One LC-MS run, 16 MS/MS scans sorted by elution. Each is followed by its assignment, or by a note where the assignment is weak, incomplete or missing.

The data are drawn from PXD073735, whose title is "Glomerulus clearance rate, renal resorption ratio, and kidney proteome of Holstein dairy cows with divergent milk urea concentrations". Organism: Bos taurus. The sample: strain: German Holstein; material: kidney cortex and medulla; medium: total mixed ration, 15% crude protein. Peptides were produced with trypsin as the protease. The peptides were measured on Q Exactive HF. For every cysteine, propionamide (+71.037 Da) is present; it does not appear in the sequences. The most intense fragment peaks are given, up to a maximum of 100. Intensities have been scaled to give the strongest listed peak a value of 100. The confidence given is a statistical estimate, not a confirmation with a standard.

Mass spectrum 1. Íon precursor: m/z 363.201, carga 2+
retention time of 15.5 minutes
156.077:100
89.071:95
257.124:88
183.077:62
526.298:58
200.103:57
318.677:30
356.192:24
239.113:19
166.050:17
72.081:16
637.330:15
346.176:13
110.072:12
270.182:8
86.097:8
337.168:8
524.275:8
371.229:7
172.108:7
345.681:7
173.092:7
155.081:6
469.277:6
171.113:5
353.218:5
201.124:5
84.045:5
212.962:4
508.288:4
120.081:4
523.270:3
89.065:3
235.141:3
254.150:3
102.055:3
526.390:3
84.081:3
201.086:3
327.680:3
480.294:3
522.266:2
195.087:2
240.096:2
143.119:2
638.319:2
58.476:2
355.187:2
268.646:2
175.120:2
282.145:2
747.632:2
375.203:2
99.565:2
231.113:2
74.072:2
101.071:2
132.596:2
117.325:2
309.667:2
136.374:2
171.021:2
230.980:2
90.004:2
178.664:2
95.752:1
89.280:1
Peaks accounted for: 156.077: y1 +H, 356.192: y3 +VT, 235.141: y4++ +L, 526.298: y5 +G, 327.680: y6++ +Q, 200.103: b2 +AQ, 257.124: b3 +G, 469.277: b5 +LV, 508.288: y5-H2O, 637.330: y6-NH3, 318.677: y6-H2O++, 183.077: b2-NH3, 239.113: b3-H2O, 240.096: b3-NH3, 172.108: a2, 143.119: int(GL-CO), 171.113: int(GL), 201.124: int(VT), 270.182: int(GLV), 371.229: int(GLVT), 72.081: Imm-V, 84.045: Imm-Q-NH3, 86.097: Imm-L/I, 101.071: Imm-Q, 110.072: Imm-H
Rank 1: AQGLVTH
Reliability: confident, 99%
Other candidates: none in contention
Molecular formula: C31H52N10O10
Observed mass: 724.387 Da

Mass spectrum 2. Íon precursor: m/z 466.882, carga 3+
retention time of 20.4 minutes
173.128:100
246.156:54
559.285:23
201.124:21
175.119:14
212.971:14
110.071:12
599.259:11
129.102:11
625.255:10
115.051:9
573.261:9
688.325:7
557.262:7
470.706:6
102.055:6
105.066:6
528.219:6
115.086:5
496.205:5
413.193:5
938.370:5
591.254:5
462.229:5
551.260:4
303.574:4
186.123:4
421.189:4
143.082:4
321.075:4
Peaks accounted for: 175.119: y1 +R, 528.219: y9++, 599.259: y11++ +AA, 201.124: b2 +TV, 173.128: a2, 115.086: int(AA-CO), 143.082: int(AA), 102.055: Imm-E
Rank 1: TVAATNM[Oxidation]NETSSR isolated at M+1
Reliability: doubtful, 35%
Other candidates: none in contention
Observed mass: 1397.624 Da (M+1 peak)

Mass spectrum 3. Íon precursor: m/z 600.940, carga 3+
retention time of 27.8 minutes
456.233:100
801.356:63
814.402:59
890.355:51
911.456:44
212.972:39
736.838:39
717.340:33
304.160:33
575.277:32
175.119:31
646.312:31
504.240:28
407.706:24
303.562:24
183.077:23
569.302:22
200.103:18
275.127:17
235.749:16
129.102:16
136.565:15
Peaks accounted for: 175.119: y1 +R, 304.160: y2 +E, 504.240: y4 +AE, 575.277: y5 +A, 646.312: y6 +A, 717.340: y7 +A, 814.402: y8 +P, 407.706: y8++, 911.456: y9 +P, 456.233: y9++, 736.838: y15++, 801.356: y16++ +E, 200.103: b2 +AQ, 890.355: b9, 183.077: b2-NH3
Rank 1: AQEGPGQAEPPAAAAEER with a sodium ion in place of a proton (+21.982 Da) (unlocalised)
Reliability: fairly confident, 90%
Other candidates: none in contention
Protein match: Na(+)/H(+) exchange regulatory cofactor NHE-RF1 (NHERF1, Q3SZK8)
Position in protein: 113-130
Observed mass: 1799.798 Da

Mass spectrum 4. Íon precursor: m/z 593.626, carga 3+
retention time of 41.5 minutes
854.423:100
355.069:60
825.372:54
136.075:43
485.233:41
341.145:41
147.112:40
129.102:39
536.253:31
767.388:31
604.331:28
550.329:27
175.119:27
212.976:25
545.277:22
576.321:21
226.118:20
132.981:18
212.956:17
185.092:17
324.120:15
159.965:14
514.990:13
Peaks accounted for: 147.112: y1 +K, 604.331: y5, 767.388: y6 +Y, 854.423: y7 +S, 485.233: b5, 825.372: b8 +PQD, 129.102: a2, 226.118: int(PQ), 341.145: int(PQD), 136.075: Imm-Y
Rank 1: VGAQEPQDVSYENTLK isolated at M+1
Reliability: fairly confident, 90%
Other candidates: none in contention
Molecular formula: C76H120N20O29
Protein match: Thimet oligopeptidase (THOP1, Q1JPJ8)
Position in protein: 51-66
Observed mass: 1777.856 Da (M+1 peak)

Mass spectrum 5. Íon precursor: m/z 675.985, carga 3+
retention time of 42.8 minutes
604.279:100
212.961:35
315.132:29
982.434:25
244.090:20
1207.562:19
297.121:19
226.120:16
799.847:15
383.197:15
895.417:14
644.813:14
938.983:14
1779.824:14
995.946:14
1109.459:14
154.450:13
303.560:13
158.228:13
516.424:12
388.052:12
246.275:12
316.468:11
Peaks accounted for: 895.417: y8, 982.434: y9 +S, 1207.562: y11 +PQ, 604.279: y11++, 244.090: b2 +EN, 315.132: b3 +A, 297.121: b3-H2O, 226.120: int(PQ)
Rank 1: ENALLYDPQSSSSSN[Deamidated]KER
Reliability: leaning, 80%
Other candidates: none in contention
Observed mass: 2024.933 Da

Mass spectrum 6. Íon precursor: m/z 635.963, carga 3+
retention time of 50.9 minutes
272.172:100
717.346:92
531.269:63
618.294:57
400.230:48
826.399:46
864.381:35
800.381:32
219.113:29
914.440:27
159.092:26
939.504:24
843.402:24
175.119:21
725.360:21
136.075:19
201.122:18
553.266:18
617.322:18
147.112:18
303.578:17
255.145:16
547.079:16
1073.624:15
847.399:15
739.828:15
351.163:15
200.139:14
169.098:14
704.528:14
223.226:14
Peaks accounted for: 175.119: y1 +R, 272.172: y2 +P, 400.230: y3 +Q, 531.269: y4 +M, 717.346: y5 +W, 864.381: y6 +M[Oxidation], 200.139: b2 +KA, 843.402: b9, 914.440: b10 +A, 255.145: y2-NH3, 800.381: y6-CH4SO, 169.098: int(AP), 159.092: Imm-W
Rank 1: KAPSVMN[Deamidated]GGAQM[Oxidation]WMQPR
Reliability: fairly confident, 90%
Other candidates: none in contention
Molecular formula: C80H128N24O24S3
Protein match: Na(+)/H(+) exchange regulatory cofactor NHE-RF3 (PDZK1, Q3T0X8)
Position in protein: 117-133
Observed mass: 1904.867 Da

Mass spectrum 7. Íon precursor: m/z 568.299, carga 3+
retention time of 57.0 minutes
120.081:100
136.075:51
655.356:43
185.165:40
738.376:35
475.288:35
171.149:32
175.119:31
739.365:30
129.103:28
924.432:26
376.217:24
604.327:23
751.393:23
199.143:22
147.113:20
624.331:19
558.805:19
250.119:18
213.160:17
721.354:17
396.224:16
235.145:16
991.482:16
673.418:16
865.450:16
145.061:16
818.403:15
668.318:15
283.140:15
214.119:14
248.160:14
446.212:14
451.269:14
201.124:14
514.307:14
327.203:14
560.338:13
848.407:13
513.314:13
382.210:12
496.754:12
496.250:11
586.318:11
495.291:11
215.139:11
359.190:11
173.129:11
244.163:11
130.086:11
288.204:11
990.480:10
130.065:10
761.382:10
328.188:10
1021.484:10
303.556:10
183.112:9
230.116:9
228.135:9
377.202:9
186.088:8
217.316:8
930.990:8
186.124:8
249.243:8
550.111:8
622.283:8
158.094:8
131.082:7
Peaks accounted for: 147.113: y1 +K, 248.160: y2 +T, 376.217: y3 +Q, 475.288: y4 +V, 604.327: y5 +E, 751.393: y6 +F, 865.450: y7 +N, 382.210: b4, 495.291: b5 +L, 624.331: b6 +E, 738.376: b7 +N, 129.103: y1-H2O, 130.086: y1-NH3, 359.190: y3-NH3, 586.318: y5-H2O, 848.407: y7-NH3, 721.354: b7-NH3, 283.140: int(PAN), 396.224: int(PANL), 120.081: Imm-F
Rank 1: VPANLENVNFEVQTK isolated at M+1
Reliability: confident, 98%
Other candidates: none in contention
Molecular formula: C75H120N20O25
Protein match: Complement component C6 (C6, Q29RU4)
Position in protein: 232-246
Observed mass: 1701.875 Da (M+1 peak)

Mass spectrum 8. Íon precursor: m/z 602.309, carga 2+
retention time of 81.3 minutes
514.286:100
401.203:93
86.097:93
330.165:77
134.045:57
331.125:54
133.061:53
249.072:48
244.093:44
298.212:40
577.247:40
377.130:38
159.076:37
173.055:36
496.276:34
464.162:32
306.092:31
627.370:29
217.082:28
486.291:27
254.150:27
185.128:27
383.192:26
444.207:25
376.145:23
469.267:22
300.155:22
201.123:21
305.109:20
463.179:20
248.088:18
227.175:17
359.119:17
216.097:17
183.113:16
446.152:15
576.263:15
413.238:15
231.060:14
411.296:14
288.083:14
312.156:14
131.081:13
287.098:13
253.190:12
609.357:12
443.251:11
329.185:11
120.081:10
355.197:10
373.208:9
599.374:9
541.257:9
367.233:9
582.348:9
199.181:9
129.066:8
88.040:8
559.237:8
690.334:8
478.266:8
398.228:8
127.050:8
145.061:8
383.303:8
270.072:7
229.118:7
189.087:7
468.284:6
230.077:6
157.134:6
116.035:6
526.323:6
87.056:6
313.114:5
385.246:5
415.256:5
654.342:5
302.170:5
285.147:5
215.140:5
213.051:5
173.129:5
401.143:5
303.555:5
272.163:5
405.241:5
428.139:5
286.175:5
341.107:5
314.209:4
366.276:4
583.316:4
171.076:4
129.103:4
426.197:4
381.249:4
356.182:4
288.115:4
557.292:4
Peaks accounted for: 134.045: y1 +N[Deamidated], 249.072: y2 +D, 306.092: y3 +G, 377.130: y4 +A, 464.162: y5 +S, 577.247: y6 +L, 690.334: y7 +I, 217.082: b2 +TD, 330.165: b3 +L, 401.203: b4 +A, 514.286: b5 +L, 627.370: b6 +I, 116.035: y1-H2O, 231.060: y2-H2O, 288.083: y3-H2O, 359.119: y4-H2O, 446.152: y5-H2O, 559.237: y6-H2O, 312.156: b3-H2O, 383.192: b4-H2O, 496.276: b5-H2O, 609.357: b6-H2O, 189.087: a2, 302.170: a3, 373.208: a4, 486.291: a5, 599.374: a6, 129.066: int(AG), 131.081: int(SA-CO), 145.061: int(GD-CO), 157.134: int(LA-CO), 159.076: int(SA), 173.055: int(GD), 173.129: int(LS-CO), 183.113: int(LS-H2O), 185.128: int(LA), 199.181: int(LI-CO), 201.123: int(LS), 216.097: int(SAG), 227.175: int(LI), 229.118: int(DL), 244.093: int(AGD), 254.150: int(LSA-H2O), 272.163: int(LSA), 298.212: int(LAL), 300.155: int(DLA), 314.209: int(ILS), 329.185: int(LSAG), 331.125: int(SAGD), 385.246: int(ILSA), 411.296: int(LALI), 413.238: int(DLAL), 86.097: Imm-L/I, 88.040: Imm-D
Rank 1: TDLALILSAGDN[Deamidated]
Reliability: doubtful, 20%
Other candidates: TDLALILSAGDN isolated at M+1 - doubtful, 10%
The extra dalton could be deamidation or an isotope peak.
Observed mass: 1202.603 Da

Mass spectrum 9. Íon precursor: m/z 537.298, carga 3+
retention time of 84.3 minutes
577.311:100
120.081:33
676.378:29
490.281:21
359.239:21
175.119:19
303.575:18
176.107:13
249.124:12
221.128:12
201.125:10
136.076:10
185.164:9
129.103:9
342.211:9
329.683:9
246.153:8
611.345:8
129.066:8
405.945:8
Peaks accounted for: 175.119: y1 +R, 246.153: y2 +A, 359.239: y3 +L, 490.281: y4 +M, 577.311: y5 +S, 249.124: b2 +FT, 342.211: y3-NH3, 329.683: y6-H2O++, 221.128: a2, 201.125: int(LS), 120.081: Imm-F
Rank 1: FTLGLSGGSLVSMLAR isolated at M+1
Reliability: fairly confident, 90%
Other candidates: none in contention
Molecular formula: C71H121N19O21S
Protein match: 6-phosphogluconolactonase (PGLS, Q2TBQ8)
Position in protein: 41-56
Observed mass: 1608.872 Da (M+1 peak)

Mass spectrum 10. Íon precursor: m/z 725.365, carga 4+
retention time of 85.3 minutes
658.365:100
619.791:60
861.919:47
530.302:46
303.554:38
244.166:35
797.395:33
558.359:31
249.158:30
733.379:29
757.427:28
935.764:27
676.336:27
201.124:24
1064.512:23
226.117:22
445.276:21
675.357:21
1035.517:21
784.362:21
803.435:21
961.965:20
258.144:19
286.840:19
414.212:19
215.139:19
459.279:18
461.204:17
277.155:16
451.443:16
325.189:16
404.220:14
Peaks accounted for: 619.791: y9++, 676.336: y10++ +L, 797.395: y12++ +EL, 861.919: y13++ +E, 961.965: y15++ +SI, 1035.517: y16++ +F
Rank 1: GQEVFIPGFSIEELLPERPEEYYR isolated at M+1
Reliability: fairly confident, 90%
Other candidates: none in contention
Molecular formula: C134H197N31O41
Protein match: Carbonic anhydrase (CA12, F1MPL2)
Position in protein: 197-220
Observed mass: 2897.431 Da (M+1 peak)

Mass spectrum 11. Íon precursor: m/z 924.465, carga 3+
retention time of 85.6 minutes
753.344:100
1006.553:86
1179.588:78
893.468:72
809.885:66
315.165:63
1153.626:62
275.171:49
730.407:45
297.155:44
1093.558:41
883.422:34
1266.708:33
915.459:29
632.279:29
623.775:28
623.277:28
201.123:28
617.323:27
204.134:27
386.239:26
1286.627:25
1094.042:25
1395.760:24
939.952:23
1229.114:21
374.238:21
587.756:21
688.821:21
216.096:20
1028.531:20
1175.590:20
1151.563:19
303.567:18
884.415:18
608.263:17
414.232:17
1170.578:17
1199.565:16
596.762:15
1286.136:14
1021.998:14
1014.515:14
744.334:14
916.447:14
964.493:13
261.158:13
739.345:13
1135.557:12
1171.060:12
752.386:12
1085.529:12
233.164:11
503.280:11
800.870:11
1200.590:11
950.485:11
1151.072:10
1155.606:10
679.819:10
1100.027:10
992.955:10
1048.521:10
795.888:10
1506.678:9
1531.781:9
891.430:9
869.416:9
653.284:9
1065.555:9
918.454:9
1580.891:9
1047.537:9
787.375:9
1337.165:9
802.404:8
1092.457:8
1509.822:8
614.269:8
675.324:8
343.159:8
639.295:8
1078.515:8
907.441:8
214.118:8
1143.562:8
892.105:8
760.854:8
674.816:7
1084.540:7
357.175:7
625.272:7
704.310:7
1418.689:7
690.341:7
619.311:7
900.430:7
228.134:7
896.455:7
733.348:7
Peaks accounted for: 204.134: y2 +GK, 275.171: y3 +A, 374.238: y4 +V, 503.280: y5 +E, 617.323: y6 +N, 730.407: y7 +L, 893.468: y8 +Y, 1006.553: y9 +L, 1153.626: y10 +F, 1266.708: y11 +L, 1395.760: y12 +E, 1151.072: y21++, 1179.588: y22++ +G, 1229.114: y23++ +V, 1286.136: y24++ +N, 201.123: b2 +VT, 315.165: b3 +N, 414.232: b4 +V, 608.263: b6 +GD[Cation:Na], 596.762: b12++, 632.279: b13++ +A, 688.821: b14++ +L, 753.344: b15++ +E, 809.885: b16++ +L, 883.422: b17++ +F, 939.952: b18++ +L, 1199.565: b22++, 1170.578: y22-H2O++, 1171.060: y22-NH3++, 297.155: b3-H2O, 587.756: b12-H2O++, 623.277: b13-H2O++, 679.819: b14-H2O++, 744.334: b15-H2O++, 386.239: a4, 918.454: prec-H2O+++, 214.118: int(NV), 216.096: int(TN), 228.134: int(LN), 233.164: int(LF-CO), 261.158: int(LF), 343.159: int(NEV), 357.175: int(LNE), 623.775: b13-H2O++ isotope, 1286.627: y24++ isotope
Rank 1: VTNVGDGTTHSTALELFLYLNEVAGK with a sodium ion in place of a proton (+21.982 Da) (unlocalised)
Reliability: fairly confident, 90%
Other candidates: none in contention
Protein match: Argininosuccinate synthase (ASS1, P14568)
Position in protein: 235-260
Observed mass: 2770.373 Da

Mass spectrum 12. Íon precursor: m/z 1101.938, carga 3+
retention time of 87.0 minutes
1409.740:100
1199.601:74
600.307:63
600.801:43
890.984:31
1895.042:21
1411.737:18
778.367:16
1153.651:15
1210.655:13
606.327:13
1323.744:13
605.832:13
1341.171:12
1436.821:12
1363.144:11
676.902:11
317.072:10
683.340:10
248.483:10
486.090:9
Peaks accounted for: 778.367: y8, 1199.601: y13, 600.307: y13++, 1409.740: y15 +PL, 683.340: b7, 1153.651: b11, 1210.655: b12 +G, 605.832: b12++, 1323.744: b13 +L, 1436.821: b14 +L, 890.984: b17++ +TNE
Rank 1: VRGPDSAPFLLGLLTNELPLPGPAVGEASTSAR isolated at M+1
Reliability: fairly confident, 90%
Other candidates: none in contention
Molecular formula: C147H240N40O46
Protein match: Iron-sulfur cluster assembly factor IBA57, mitochondrial (IBA57, E1BC94)
Position in protein: 61-93
Observed mass: 3302.792 Da (M+1 peak)

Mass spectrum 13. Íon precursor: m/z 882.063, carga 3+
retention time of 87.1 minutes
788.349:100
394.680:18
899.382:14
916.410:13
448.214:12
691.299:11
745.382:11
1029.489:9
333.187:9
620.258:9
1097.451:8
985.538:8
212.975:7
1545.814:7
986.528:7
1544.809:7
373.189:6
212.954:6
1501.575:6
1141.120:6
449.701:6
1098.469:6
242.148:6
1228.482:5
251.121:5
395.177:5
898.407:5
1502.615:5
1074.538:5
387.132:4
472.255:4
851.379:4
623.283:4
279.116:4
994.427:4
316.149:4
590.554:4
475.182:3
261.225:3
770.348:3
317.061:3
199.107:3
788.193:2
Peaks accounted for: 333.187: y3 +SAR, 448.214: y4 +D, 620.258: y6 +GD, 691.299: y7 +A, 788.349: y8 +P, 394.680: y8++, 916.410: y9 +Q, 1029.489: y10 +L, 279.116: b2 +MF, 623.283: b6, 1097.451: b10, 1228.482: b11 +M, 1501.575: b14 +ASD, 770.348: y8-H2O, 898.407: y9-H2O, 899.382: y9-NH3, 449.701: y9-H2O++, 251.121: a2, 242.148: int(LQ), 316.149: int(SDL), 475.182: int(DLMD)
Rank 1: MFSSGIDLMDMASDLLQPAGDDSAR isolated at M+1
Reliability: confident, 99%
Other candidates: none in contention
Molecular formula: C109H175N29O41S3
Protein match: Delta(3,5)-Delta(2,4)-dienoyl-CoA isomerase, mitochondrial (ECH1, Q3T172)
Position in protein: 132-156
Observed mass: 2643.167 Da (M+1 peak)

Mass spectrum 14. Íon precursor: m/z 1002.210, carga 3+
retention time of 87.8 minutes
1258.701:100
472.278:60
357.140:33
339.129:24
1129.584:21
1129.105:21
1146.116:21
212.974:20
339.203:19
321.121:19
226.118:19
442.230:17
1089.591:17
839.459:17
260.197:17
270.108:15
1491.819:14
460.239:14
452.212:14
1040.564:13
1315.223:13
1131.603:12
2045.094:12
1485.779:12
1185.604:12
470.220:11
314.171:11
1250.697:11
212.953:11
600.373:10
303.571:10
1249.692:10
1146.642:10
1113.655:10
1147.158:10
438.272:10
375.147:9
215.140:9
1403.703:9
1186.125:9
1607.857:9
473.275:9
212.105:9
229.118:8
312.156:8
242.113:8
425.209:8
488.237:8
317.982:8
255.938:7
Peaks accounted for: 260.197: y2 +LK, 472.278: y4 +PD, 600.373: y5 +K, 1113.655: y10, 1089.591: y19++, 1258.701: y22++ +PQL, 375.147: b4, 488.237: b5 +L, 1185.604: b11, 1315.223: b24++, 1249.692: y22-H2O++, 270.108: b3-H2O, 357.140: b4-H2O, 470.220: b5-H2O, 460.239: a5, 226.118: int(PQ), 229.118: int(VE), 339.203: int(LPQ), 438.272: int(PQLV)
Rank 1: EASSLPQLVEMIVDHQIETGLLKPDLK isolated at M+1
Reliability: fairly confident, 90%
Other candidates: none in contention
Molecular formula: C133H223N33O43S
Protein match: Electrogenic sodium bicarbonate cotransporter 1 (SLC4A4, Q9GL77)
Position in protein: 175-201
Observed mass: 3003.608 Da (M+1 peak)

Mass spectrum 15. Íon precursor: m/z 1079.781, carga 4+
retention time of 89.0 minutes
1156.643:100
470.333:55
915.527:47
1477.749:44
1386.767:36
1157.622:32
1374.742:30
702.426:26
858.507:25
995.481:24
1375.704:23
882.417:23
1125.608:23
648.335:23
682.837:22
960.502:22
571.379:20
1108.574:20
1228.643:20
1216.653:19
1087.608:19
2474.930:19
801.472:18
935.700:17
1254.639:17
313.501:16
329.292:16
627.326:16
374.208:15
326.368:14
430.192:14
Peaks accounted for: 648.335: y6, 960.502: y9 +IQA, 1156.643: y11 +PV, 1374.742: y13 +FA, 682.837: b12++, 1477.749: b13 +I
Rank 1: ESQSVIHNLLDQIPEMFADSNENETVFAPVIQAGMEALK isolated at M+1
Reliability: tentative, 55%
Other candidates: none in contention
Observed mass: 4315.095 Da (M+1 peak)

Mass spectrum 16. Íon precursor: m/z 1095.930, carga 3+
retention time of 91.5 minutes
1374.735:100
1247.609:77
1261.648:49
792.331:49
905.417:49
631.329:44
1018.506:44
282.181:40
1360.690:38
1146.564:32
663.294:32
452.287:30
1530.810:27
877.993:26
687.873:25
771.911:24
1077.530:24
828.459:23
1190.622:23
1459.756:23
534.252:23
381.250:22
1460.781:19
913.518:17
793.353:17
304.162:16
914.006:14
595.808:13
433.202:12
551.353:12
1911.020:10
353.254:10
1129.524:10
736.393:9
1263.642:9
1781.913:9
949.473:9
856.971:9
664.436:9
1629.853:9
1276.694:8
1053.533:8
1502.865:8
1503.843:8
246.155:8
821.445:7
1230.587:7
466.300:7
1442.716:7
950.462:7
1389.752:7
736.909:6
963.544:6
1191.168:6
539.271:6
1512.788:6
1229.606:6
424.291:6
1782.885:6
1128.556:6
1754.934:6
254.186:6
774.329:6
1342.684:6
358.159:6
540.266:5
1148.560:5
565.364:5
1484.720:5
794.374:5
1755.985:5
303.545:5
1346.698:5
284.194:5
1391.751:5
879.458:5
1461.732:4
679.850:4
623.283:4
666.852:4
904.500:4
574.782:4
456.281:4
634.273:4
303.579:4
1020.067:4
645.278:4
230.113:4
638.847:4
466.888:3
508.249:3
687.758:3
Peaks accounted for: 304.162: y2 +ER, 433.202: y3 +E, 534.252: y4 +T, 663.294: y5 +E, 792.331: y6 +E, 905.417: y7 +I, 1018.506: y8 +L, 1146.564: y9 +Q, 1247.609: y10 +T, 1360.690: y11 +L, 1459.756: y12 +V, 1530.810: y13 +A, 1629.853: y14 +V, 1911.020: y17 +PAL, 358.159: b3 +DEL, 949.473: b9, 1077.530: b11 +GA, 539.271: b11++, 1190.622: b12 +L, 595.808: b12++, 1261.648: b13 +A, 631.329: b13++, 1374.735: b14 +L, 687.873: b14++, 736.393: b15++ +P, 771.911: b16++ +A, 828.459: b17++ +L, 877.993: b18++ +V, 913.518: b19++ +A, 645.278: y5-H2O, 774.329: y6-H2O, 1128.556: y9-H2O, 1129.524: y9-NH3, 1229.606: y10-H2O, 1230.587: y10-NH3, 1342.684: y11-H2O, 1442.716: y12-NH3, 1512.788: y13-H2O, 904.500: b19-H2O++, 230.113: int(TQ), 282.181: int(ALP), 284.194: int(ALV), 381.250: int(PALV), 452.287: int(PALVA), 456.281: int(LTQL), 551.353: int(PALVAV)
Rank 1: DELLAQHAAGALALPALVAVLTQLIEETEER isolated at M+1
Reliability: confident, 99%
Other candidates: none in contention
Molecular formula: C145H242N38O48
Protein match: Epiplakin 1 (EPPK1, A0A3Q1LMV9)
Observed mass: 3284.768 Da (M+1 peak)